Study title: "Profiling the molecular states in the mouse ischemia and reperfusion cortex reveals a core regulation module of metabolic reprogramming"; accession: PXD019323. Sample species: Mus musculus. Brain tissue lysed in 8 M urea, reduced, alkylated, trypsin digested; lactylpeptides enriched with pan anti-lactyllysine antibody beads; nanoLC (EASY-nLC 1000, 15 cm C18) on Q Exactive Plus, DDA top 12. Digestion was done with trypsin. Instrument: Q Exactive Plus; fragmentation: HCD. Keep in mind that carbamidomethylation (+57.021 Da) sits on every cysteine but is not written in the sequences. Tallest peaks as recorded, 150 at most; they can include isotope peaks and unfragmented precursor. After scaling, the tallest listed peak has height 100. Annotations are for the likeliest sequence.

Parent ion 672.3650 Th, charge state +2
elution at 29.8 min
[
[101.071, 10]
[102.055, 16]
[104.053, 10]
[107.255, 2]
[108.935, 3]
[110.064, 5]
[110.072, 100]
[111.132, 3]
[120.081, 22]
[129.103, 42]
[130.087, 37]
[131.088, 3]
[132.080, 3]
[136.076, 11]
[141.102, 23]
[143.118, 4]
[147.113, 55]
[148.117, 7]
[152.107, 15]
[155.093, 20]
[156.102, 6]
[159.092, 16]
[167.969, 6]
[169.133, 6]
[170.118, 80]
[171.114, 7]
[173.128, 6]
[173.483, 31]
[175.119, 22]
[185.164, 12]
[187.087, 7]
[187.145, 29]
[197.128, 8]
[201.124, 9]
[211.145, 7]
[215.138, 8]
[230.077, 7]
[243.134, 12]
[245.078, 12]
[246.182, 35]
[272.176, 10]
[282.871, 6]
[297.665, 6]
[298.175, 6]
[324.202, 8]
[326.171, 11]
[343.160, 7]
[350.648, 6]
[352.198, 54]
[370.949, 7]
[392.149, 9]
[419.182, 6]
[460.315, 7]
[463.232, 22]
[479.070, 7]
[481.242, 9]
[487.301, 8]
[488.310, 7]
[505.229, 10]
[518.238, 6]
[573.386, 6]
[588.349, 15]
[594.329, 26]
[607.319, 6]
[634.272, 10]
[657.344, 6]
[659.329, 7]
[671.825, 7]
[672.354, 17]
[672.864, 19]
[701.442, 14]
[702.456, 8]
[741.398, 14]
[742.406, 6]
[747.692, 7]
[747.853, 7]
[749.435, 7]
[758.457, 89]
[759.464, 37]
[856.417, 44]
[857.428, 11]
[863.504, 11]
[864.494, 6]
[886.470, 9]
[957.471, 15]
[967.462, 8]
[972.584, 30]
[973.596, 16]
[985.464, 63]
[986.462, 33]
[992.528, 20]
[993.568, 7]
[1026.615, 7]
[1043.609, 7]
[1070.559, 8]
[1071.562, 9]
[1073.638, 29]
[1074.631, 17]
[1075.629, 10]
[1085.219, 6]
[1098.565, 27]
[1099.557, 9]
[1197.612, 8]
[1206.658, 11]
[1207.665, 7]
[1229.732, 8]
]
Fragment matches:
147.11	y1+ +K
246.18	y2+ +V
863.50	y7+
992.53	y8+ +E
1206.66	y9+ +K(hib)
352.20	b2+ +HK(hib)
481.24	b3+ +E
594.33	b4+ +L
741.40	b5+ +F
856.42	b6+ +D
985.46	b7+ +E
1098.57	b8+ +L
1197.61	b9+ +V
129.10	y1-H2O+
130.09	y1-NH3+
463.23	b3-H2O+
967.46	b7-H2O+
324.20	a2+
957.47	a7+
1070.56	a8+
392.15	int FDE
505.23	int ELFD
102.06	E immonium
110.07	H immonium
120.08	F immonium
131.09	y1-NH3+ isotope
148.12	y1+ isotope
742.41	b5+ isotope
857.43	b6+ isotope
986.46	b7+ isotope
1071.56	a8+ isotope
1207.67	y9+ isotope
ID: HK(hib)ELFDELVK
Match confidence: fairly confident
Modified residues: hydroxyisobutyrylation on K2; Chemical formula: C62H98N14O19; Cleavages seen: 9 of 9; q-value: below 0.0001; Protein match: Adenosine kinase (Adk, P55264); Position in protein: 61-70; Organism: Mus musculus; Observed mass: 1342.715 Da; Residues the ladder does not order: none